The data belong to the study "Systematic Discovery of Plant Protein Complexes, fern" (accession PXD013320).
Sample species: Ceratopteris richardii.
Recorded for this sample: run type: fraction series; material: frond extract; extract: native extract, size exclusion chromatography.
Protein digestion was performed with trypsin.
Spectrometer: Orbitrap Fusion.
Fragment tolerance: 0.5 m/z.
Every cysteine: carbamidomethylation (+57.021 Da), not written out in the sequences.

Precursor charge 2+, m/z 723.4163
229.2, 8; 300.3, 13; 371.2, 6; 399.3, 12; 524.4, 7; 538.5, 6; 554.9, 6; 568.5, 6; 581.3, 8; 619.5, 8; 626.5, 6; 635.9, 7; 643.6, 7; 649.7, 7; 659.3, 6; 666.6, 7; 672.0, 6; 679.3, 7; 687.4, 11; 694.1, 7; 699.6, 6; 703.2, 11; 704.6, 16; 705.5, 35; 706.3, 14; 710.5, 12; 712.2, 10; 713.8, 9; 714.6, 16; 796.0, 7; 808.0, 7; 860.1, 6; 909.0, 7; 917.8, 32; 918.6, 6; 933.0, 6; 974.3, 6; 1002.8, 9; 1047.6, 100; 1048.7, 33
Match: DLAVPLLVSDYLK
Reliability: very likely, 90%
Chemical formula: C68H112N14O20; Calculated monoisotopic mass: 1444.8177 Da; Mass error: +0.2 ppm; Share of listed intensity explained: 44%; Bond coverage: 4 of 12; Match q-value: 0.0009; Neutral mass: 1444.818 Da; Residues the ladder does not order: D1-L2, P5-S9, D10-K13
Peak assignments:
- b2, 229.2
- b3, 300.3
- b4, 399.3
- y9++, 524.4
- y4, 538.5
- a6, 581.3
- b7-H2O, 704.6
- p-H2O++, 714.6
- y9, 1047.6
- y9 iso1, 1048.7